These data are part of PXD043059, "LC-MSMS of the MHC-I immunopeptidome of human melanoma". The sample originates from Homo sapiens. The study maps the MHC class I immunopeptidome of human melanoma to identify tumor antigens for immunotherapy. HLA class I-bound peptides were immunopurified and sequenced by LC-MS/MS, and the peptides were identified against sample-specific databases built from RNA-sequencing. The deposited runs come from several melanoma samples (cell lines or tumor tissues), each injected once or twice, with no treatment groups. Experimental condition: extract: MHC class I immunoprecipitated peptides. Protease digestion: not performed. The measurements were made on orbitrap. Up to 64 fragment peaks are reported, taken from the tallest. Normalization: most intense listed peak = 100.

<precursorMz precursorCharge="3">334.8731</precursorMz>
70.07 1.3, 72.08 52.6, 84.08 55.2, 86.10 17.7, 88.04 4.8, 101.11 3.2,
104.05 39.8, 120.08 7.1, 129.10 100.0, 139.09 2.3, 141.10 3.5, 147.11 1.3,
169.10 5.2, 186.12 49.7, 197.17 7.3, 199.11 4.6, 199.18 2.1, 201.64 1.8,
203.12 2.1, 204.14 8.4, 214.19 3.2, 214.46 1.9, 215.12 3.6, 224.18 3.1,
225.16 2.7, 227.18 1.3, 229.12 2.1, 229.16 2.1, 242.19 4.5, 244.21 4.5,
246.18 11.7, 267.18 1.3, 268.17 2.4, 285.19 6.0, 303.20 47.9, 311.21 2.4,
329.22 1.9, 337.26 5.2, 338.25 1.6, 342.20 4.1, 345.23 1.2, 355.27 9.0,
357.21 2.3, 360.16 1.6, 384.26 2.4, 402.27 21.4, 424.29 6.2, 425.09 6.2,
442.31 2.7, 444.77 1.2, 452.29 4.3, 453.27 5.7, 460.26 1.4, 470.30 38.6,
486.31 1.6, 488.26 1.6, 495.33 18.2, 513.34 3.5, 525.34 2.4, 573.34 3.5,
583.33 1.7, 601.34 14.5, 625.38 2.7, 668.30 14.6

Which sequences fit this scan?
KLLDMVGKV - confident, 99%

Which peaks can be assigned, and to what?
246.18 y2; 303.20 y3; 402.27 y4; 201.64 y4++; 242.19 b2; 355.27 b3; 470.30 b4; 601.34 b5; 229.16 y2-NH3; 285.19 y3-H2O; 384.26 y4-H2O; 224.18 b2-H2O; 225.16 b2-NH3; 337.26 b3-H2O; 338.25 b3-NH3; 452.29 b4-H2O; 453.27 b4-NH3; 583.33 b5-H2O; 101.11 a1; 214.19 a2; 442.31 a4; 573.34 a5; 186.12 internal-GK; 199.18 internal-LL-CO; 227.18 internal-LL; 229.12 internal-LD; 342.20 internal-LLD; 360.16 internal-LDM; 72.08 imm(V); 84.08 imm(K-NH3); 86.10 imm(L/I); 88.04 imm(D); 104.05 imm(M)

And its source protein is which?
GTP-binding protein Rheb (RHEB, Q15382), residues 102 to 110.

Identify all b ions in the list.
b2, b3, b4 and b5.